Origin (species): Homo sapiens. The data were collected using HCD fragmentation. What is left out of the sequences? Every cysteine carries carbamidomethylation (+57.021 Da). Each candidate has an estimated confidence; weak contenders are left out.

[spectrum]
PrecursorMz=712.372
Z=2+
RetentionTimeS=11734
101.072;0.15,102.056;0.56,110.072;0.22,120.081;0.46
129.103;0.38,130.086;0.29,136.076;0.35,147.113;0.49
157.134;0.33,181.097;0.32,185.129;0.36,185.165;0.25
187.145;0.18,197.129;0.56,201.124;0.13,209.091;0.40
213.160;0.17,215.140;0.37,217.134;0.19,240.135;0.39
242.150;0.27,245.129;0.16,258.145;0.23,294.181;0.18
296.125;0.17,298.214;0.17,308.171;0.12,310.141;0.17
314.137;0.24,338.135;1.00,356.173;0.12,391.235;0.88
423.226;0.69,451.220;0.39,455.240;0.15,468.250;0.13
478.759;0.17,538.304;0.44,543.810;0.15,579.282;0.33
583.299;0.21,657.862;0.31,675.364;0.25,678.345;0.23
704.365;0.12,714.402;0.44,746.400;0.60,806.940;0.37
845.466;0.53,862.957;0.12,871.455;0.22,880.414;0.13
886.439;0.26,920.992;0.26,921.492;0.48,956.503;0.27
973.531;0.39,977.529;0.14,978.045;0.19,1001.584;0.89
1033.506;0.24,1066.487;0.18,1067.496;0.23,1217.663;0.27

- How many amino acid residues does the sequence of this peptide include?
  Peptide length = 12 residues.

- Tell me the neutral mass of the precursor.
  The m/z less the proton mass (1.00728), all multiplied by 2, is 1422.729 Da.

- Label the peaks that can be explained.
  101.072: immonium Q; 102.056: immonium E; 110.072: immonium H; 120.081: immonium F; 129.103: y1-H2O; 130.086: y1-NH3; 147.113: y1; 181.097: a2; 209.091: b2; 217.134: internal FP-CO; 242.150: internal IQ; 245.129: internal FP; 294.181: y2; 308.171: internal VAH; 310.141: a3; 338.135: b3; 356.173: internal AHF; 391.235: y3; 423.226: a4; 451.220: b4; 455.240: internal VAHF; 468.250: internal PEIQ; 478.759: y8-NH3++; 538.304: y4; 543.810: y9++; 579.282: b5; 675.364: y5; 678.345: b6; 746.400: y6; 845.466: y7; 886.439: b8; 956.503: y8-NH3; 973.531: y8; 1033.506: b9

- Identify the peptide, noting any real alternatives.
  1) [Gln->pyro-Glu]-QPEIQVAHFPFK [confident]

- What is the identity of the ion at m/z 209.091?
  The peak at m/z 209.091 comes from b2, that is, the first 2 residues (QP), charge 1+.

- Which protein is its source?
  Alpha-2-antiplasmin (SERPINF2, P08697), residues 282 to 293.

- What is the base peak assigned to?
  Ion b3 is the peak at m/z 338.135: the first 3 residues (QPE), charge 1+.